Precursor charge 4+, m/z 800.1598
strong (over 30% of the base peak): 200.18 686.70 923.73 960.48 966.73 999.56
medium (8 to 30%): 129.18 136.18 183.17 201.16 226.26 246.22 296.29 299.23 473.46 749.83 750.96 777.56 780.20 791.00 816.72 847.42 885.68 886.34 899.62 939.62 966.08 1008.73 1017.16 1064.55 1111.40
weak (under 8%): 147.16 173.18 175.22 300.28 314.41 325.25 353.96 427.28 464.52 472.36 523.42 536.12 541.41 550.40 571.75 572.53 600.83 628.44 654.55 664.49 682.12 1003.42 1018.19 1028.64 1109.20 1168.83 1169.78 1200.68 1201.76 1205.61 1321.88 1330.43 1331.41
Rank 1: LSIPKPNLNSTGVNMMSNVHLQQNNYGVK
Probability: 99%
Mods: none
Formula: C137H225N41O43S2
Monoisotopic mass: 3196.6121 Da
Matched intensity: 31%
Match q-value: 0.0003
Source protein: Activity-dependent neuroprotector homeobox protein (Adnp, Q9Z103)
Location: 307-335
Organism: Mus musculus
Identified fragments:
b19^2 999.56
b26^3 966.08
y14^2 or y22^3 816.72
y1-H2O 129.18
y18^2 1017.16
b2-H2O 183.17
y2 246.22
Imm-Y 136.18
y20^2 1111.40
b3-H2O 296.29
b10 1064.55
y10 1200.68
y24^2 1330.43
y10^2 600.83
a2 173.18
y1 147.16
y10 isotope 1201.76
b13 1321.88
b12-NH3 1205.61

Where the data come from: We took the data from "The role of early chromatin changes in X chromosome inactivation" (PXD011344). The biological material was derived from Mus musculus. The sample: strain: TX1072 female embryonic stem cell line or derived clone; material: embryonic stem cell nuclear extract; extract: anti-FLAG immunoprecipitation, on-bead digest. The digesting enzyme was trypsin. Run on Orbitrap Fusion, fragmented with HCD. Expect fragment mass errors of up to 0.5 m/z.